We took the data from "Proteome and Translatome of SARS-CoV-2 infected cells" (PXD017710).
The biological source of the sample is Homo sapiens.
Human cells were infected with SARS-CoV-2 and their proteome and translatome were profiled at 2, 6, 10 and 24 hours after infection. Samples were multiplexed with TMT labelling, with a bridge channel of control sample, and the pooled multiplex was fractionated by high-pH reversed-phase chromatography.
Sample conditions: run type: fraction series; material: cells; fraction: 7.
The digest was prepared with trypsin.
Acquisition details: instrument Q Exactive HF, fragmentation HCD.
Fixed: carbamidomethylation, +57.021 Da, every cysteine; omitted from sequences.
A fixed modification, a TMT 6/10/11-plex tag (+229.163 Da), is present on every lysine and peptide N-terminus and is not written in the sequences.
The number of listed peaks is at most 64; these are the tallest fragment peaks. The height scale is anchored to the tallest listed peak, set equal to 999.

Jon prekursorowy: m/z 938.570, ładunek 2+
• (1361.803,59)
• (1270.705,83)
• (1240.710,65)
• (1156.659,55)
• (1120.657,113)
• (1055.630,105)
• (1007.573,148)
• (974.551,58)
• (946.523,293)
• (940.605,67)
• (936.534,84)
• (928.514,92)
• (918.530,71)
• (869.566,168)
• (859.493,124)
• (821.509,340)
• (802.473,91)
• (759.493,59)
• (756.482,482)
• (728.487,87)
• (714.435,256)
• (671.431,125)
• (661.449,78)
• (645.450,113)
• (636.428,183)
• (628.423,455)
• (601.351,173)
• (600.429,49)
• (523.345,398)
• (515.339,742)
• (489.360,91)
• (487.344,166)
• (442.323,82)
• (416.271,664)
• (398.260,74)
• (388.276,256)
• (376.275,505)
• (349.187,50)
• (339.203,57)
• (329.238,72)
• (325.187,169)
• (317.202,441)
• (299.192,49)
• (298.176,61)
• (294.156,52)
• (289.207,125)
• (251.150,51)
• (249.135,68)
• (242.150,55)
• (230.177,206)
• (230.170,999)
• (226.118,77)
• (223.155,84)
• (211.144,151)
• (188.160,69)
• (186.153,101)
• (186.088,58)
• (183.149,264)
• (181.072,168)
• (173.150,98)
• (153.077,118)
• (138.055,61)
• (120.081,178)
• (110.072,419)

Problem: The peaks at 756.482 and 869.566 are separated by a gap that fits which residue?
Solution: The residue matching the gap of 113.084 is leucine or isoleucine (L/I), residue mass 113.084.

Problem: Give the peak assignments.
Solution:
230.170 intact tag
515.339 b3
416.271 b2
376.275 y1
756.482 b5
628.423 b4
317.202 b1
523.345 y2
821.509 y5
388.276 a2
636.428 y3
120.081 Imm-F
869.566 b6
487.344 a3
1007.573 y7
289.207 a1
1120.657 y8
1055.630 b8
728.487 a5
936.534 y6
398.260 b2-18
918.530 y6-18
940.605 b7
1240.710 b10
1361.803 y10
186.088 int GQ
242.150 int LQ
600.429 a4

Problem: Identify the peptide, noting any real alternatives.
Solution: SVVLQLADGQIFK
How sure: high

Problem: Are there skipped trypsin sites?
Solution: Count: 0.